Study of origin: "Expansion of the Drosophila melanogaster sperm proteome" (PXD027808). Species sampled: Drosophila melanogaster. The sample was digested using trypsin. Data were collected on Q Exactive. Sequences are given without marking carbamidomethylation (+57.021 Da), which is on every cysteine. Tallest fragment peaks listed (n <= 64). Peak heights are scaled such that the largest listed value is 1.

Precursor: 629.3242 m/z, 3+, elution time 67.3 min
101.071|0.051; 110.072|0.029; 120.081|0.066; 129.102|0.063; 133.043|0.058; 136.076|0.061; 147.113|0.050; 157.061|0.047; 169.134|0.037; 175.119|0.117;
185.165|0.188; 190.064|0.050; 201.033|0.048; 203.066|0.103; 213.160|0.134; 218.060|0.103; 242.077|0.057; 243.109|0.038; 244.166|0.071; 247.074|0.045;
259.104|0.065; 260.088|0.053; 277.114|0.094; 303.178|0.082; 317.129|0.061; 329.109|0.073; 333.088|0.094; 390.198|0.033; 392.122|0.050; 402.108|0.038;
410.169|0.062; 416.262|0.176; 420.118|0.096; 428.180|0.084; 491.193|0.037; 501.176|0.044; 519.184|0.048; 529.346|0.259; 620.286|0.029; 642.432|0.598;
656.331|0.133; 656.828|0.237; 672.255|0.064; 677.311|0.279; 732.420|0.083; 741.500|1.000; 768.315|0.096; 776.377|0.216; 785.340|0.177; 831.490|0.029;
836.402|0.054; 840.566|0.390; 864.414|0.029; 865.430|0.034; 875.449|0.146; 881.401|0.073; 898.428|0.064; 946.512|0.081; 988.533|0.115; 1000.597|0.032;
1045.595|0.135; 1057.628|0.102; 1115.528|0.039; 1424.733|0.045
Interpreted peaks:
- y1, 147.113
- y3, 390.198
- y5, 620.286
- y6, 677.311
- y7, 776.377
- y8, 875.449
- y9, 988.533
- b2, 243.109
- b6, 672.255
- b7, 785.340
- b8, 898.428
- y1-18, 129.102
- b7-17, 768.315
- b8-17, 881.401
- imm. Q, 101.071
Leading candidate: NQEADNLIIVVGTENEK (99%)
Cleavages seen: 10 of 16
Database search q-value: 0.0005
Source protein: Male fertility factor kl5 (kl-5, Q5LJN5)
Taxon: Drosophila melanogaster